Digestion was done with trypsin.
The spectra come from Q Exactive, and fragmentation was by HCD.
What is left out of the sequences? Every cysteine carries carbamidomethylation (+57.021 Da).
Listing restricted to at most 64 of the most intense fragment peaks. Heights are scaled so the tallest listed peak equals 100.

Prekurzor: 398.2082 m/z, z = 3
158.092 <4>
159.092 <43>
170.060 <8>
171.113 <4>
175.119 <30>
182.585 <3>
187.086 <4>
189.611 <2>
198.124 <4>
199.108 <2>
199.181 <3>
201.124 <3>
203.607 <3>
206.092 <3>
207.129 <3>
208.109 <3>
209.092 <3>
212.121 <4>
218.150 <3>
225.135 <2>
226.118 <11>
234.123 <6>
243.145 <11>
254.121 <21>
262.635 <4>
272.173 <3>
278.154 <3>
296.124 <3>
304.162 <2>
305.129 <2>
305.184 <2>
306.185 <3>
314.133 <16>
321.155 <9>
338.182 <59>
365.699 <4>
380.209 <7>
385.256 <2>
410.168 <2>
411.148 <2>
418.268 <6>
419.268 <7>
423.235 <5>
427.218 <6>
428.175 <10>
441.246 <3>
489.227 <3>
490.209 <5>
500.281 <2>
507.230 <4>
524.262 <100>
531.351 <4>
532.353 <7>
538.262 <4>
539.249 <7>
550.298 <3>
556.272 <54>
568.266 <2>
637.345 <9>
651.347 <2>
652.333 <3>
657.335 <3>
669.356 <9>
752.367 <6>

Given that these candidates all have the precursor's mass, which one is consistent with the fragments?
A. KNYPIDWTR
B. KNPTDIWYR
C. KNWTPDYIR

Option B, KNPTDIWYR. Compare the matched b and y ions: 3 for A, 11 for B and 2 for C.

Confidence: confident
Matched peaks:
175.119	y_1
338.182	y_2
524.262	y_3
262.635	y_3^2
637.345	y_4
752.367	y_5
427.218	y_6^2
243.145	b_2
441.246	b_4
556.272	b_5
669.356	b_6
158.092	y_1-NH3
321.155	y_2-NH3
507.230	y_3-NH3
254.121	y_3-NH3^2
225.135	b_2-H2O
226.118	b_2-NH3
423.235	b_4-H2O
212.121	b_4-H2O^2
538.262	b_5-H2O
539.249	b_5-NH3
651.347	b_6-H2O
652.333	b_6-NH3
171.113	internal-PT-CO
199.108	internal-PT
296.124	internal-PTD-H2O
314.133	internal-PTD
428.175	internal-NPTD
159.092	immonium W